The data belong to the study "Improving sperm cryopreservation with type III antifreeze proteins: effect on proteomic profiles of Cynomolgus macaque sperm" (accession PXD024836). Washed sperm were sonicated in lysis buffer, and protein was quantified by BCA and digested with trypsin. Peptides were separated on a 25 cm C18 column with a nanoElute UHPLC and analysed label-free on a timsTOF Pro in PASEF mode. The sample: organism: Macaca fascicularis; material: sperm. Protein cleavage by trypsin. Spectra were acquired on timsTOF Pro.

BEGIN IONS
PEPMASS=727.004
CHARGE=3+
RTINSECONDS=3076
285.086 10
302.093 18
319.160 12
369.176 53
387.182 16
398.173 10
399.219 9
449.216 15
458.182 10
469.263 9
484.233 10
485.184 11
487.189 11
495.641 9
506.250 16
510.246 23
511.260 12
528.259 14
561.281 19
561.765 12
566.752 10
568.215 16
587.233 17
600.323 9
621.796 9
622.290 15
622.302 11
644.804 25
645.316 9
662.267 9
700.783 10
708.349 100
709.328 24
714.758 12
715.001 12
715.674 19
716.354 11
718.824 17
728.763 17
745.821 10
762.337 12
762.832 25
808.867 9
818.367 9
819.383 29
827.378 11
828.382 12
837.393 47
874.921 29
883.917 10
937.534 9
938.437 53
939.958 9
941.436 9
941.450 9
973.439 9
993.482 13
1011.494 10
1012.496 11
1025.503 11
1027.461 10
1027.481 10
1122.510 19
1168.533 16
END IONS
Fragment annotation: y3 +GDK 319.160; y5 +LE 561.281; y6 +F 708.349; y7 +E 837.393; y8 +T 938.437; y10 +ET 1168.533; y13^2+ +PEE 762.337; y18^2+ 1025.503; b3 +EGD 302.093; b5 +IL 528.259; b9 1011.494; b9^2+ 506.250; y7-18 819.383; b5-18 510.246; b9-18 993.482; b10-18 1122.510; b10-18^2+ 561.765; int GDIL 399.219; int PEEE 485.184; b9 isotope 1012.496
Plausible peptides:
* EGDILKPEEETTEFLEGDK 0.99
Mods: none